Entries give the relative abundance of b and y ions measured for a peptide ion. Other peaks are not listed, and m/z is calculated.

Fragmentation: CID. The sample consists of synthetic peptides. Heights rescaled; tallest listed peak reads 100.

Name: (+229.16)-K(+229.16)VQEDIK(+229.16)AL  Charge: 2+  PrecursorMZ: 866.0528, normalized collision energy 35
472.302:1 b4²⁺
529.816:6 b5²⁺
560.397:12 y3
586.358:5 b6²⁺
587.428:20 b1
673.481:60 y4
686.497:11 b2
764.987:100 b7²⁺
788.508:23 y5
800.505:80 b8²⁺
814.555:8 b3
917.551:8 y6
943.598:11 b4
1045.609:9 y7
1058.625:75 b5
1144.677:17 y8
1171.709:8 b6

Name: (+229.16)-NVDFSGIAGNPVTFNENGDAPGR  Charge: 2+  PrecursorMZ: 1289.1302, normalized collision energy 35
400.230:44 y4
443.282:15 b2
515.257:1 y5
558.308:76 b3
572.279:5 y6
686.322:13 y7
687.326:5 y13²⁺
705.377:17 b4
792.409:21 b5
815.364:5 y8
849.430:43 b6
929.407:21 y9
962.514:54 b7
1033.552:44 b8
1076.476:24 y10
1090.573:17 b9
1177.523:51 y11
1204.616:100 b10
1276.592:1 y12
1301.669:5 b11
1373.644:90 y13
1400.737:30 b12
1487.687:12 y14
1501.785:9 b13
1544.709:45 y15
1615.746:49 y16
1648.853:5 b14
1728.830:6 y17
1762.896:5 b15
1785.851:17 y18
1872.883:13 y19
1891.939:7 b16

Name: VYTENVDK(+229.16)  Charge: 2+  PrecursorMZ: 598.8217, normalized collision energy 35
263.139:5 b2
352.711:1 y4²⁺
364.187:5 b3
376.276:22 y1
417.232:3 y5²⁺
467.756:32 y6²⁺
491.303:100 y2
493.229:9 b4
549.287:8 y7²⁺
607.272:4 b5
704.414:21 y4
706.341:35 b6
821.368:8 b7
833.457:9 y5
934.504:15 y6

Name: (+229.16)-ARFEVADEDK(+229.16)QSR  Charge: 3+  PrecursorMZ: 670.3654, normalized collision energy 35
301.207:2 b1
367.213:4 b4²⁺
374.237:71 y4²⁺
390.210:1 y3
416.748:1 b5²⁺
431.751:12 y5²⁺
452.266:2 b6²⁺
457.308:3 b2
496.272:100 y6²⁺
509.780:21 b7²⁺
553.786:4 y7²⁺
574.301:5 b8²⁺
589.304:5 y8²⁺
604.377:2 b3
631.814:12 b9²⁺
638.838:20 y9²⁺
703.360:1 y10²⁺
733.419:8 b4
747.467:7 y4
776.894:8 y11²⁺
810.443:4 b10²⁺
832.488:2 b5
862.494:2 y5
874.473:6 b11²⁺
903.525:4 b6
917.989:15 b12²⁺
991.537:5 y6
1018.552:44 b7
1147.594:4 b8
1262.621:17 b9